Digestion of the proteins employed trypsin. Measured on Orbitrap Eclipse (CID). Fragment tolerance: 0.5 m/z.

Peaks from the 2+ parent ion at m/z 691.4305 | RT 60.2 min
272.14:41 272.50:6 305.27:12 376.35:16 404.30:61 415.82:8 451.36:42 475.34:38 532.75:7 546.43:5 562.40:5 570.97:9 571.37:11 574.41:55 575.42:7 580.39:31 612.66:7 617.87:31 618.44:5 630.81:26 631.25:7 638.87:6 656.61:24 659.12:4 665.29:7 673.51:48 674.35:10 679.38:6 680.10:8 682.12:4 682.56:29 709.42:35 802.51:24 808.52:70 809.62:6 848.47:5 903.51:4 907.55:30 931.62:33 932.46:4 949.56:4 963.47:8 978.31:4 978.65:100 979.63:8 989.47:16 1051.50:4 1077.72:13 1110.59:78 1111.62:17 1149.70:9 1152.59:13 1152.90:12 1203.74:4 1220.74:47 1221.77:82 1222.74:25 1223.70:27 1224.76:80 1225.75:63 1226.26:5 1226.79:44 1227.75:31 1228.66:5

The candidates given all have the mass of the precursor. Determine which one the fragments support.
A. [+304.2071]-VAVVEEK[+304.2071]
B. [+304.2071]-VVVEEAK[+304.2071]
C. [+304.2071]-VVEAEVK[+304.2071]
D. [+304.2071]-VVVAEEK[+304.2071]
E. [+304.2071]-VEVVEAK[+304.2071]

A fits best. The matched b and y ions number 12 for A, 4 for B, 5 for C, 8 for D and 4 for E.

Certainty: 99%
Peaks accounted for:
mz,ion
451.36,y1
580.39,y2
709.42,y3
808.52,y4
907.55,y5
978.65,y6
404.30,b1
475.34,b2
574.41,b3
673.51,b4
802.51,b5
931.62,b6
562.40,y2-H2O
376.35,a1
546.43,a3
903.51,a6
682.56,precursor-H2O++
575.42,b3 isotope
674.35,b4 isotope
809.62,y4 isotope
932.46,b6 isotope
979.63,y6 isotope